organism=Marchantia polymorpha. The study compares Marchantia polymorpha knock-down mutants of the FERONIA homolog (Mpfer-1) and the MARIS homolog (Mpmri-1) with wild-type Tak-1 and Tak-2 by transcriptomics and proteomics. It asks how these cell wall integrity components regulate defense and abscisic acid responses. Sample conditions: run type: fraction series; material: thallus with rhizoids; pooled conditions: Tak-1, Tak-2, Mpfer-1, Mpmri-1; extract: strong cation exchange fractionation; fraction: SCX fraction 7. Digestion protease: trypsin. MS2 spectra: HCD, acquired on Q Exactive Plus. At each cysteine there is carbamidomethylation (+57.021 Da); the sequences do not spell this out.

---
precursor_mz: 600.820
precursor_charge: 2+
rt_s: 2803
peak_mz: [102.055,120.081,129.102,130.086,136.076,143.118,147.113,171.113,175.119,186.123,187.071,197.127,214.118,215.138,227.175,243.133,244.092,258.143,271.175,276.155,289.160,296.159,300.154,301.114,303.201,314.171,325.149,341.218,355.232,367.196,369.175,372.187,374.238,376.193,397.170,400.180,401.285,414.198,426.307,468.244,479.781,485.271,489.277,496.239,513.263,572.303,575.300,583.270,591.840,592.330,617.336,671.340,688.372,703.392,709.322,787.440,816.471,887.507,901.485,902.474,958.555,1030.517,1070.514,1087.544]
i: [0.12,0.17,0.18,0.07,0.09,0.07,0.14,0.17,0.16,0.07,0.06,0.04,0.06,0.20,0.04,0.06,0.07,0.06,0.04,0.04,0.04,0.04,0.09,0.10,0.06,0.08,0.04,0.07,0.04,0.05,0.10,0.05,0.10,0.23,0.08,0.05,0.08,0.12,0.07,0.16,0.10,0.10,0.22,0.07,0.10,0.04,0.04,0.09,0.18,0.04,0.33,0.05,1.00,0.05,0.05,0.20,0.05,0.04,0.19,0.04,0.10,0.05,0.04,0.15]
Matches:
* LGENVAQLSNR	firm, 99%
Elemental formula: C49H85N17O18
Theoretical neutral mass: 1199.6258 Da
Matched intensity: 58%
Bonds covered: 10 of 10
Precursor neutral mass: 1199.625 Da
Annotated peaks:
y6 688.372
y5 617.336
y3 376.193
y4 489.277
y7 787.440
y8 901.485
b2 171.113
y1 175.119
y10 1087.544
immonium E 102.055
b4 414.198
b5 513.263
a5 485.271
internal GEN 301.114
b3 300.154
b4-NH3 397.170
internal NV-CO 186.123
internal EN 244.092
b5-NH3 496.239
a2 143.118
internal NV 214.118
internal GE 187.071
y6-NH3 671.340
y9 1030.517
internal GENV 400.180
y10-NH3 1070.514
y2 289.160
Apparently also in the isolation window: EIAALKEAVEK (2+), giving y1 147.113, b2 243.133, y2 276.155, b3 314.171, y5 575.300, y6 703.392, y9 958.555